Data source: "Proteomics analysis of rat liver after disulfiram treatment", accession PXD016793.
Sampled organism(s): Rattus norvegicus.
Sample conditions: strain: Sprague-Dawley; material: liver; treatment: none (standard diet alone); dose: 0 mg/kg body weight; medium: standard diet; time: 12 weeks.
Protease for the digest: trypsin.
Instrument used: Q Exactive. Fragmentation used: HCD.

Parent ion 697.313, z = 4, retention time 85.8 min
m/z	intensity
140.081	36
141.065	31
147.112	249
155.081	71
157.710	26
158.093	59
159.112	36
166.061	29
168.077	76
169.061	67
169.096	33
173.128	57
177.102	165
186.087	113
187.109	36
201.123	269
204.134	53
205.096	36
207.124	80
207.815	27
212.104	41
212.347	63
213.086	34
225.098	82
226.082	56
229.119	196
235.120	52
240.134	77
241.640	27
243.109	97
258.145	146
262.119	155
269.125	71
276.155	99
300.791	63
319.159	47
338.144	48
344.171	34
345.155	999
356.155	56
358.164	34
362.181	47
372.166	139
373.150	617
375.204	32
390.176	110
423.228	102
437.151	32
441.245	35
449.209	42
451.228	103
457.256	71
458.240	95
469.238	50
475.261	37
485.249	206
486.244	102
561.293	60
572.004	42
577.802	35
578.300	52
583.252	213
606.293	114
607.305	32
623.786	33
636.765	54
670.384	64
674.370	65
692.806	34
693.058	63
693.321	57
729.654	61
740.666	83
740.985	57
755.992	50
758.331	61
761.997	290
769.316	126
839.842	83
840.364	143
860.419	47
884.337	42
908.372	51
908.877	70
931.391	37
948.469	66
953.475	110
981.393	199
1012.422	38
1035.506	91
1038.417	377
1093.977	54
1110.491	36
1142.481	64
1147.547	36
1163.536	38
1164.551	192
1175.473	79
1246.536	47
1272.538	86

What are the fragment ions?
y(1) (147.112) | y(2) (276.155) | y(3) (423.228) | y(4) (583.252) | y(6) (769.316) | y(7) (884.337) | y(8) (981.393) | y(9) (1038.417) | y(10) (1175.473) | y(11) (1272.538) | y(11) 2+ (636.765) | y(15) 2+ (839.842) | y(16) 2+ (908.372) | y(21) 2+ (1093.977) | y(21) 3+ (729.654) | y(22) 2+ (1142.481) | y(22) 3+ (761.997) | b(2) (186.087) | b(3) (243.109) | b(4) (390.176) | y(2)-H2O (258.145) | y(22)-CH4SO 2+ (1110.491) | b(2)-H2O (168.077) | b(2)-NH3 (169.061) | b(3)-H2O (225.098) | b(3)-NH3 (226.082) | b(4)-H2O (372.166) | b(4)-NH3 (373.150) | b(5)-H2O (485.249) | b(11)-H2O (953.475) | a(2) (158.093) | a(4) (362.181) | precursor-H2O 4+ (692.806) | precursor-NH3 4+ (693.058) | internal PG (155.081) | internal SL-CO (173.128) | internal GF-CO (177.102) | internal SL (201.123) | internal GF (205.096) | internal PH-CO (207.124) | internal PGG (212.104) | internal PD (213.086) | internal PH (235.120) | internal GGF (262.119) | internal PGGG (269.125) | internal PGGGS (356.155) | internal GGFL (375.204) | internal C(+57.02)FE (437.151) | internal PGGGSL (469.238) | y(16) 2+ iso1 (908.877)

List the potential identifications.
QGGFLPGGGSLHSAM(+15.99)TPHGPDADC(+57.02)FEK
Conf.: very high, 99%
Alternatives: none

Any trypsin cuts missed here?
No.

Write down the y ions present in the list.
y1, y2, y3, y4, y6, y7, y8, y9, y10, y11, y15, y16, y21 and y22.

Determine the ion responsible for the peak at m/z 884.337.
m/z 884.337: y(7), the last 7 residues (DADCFEK), charge 1+.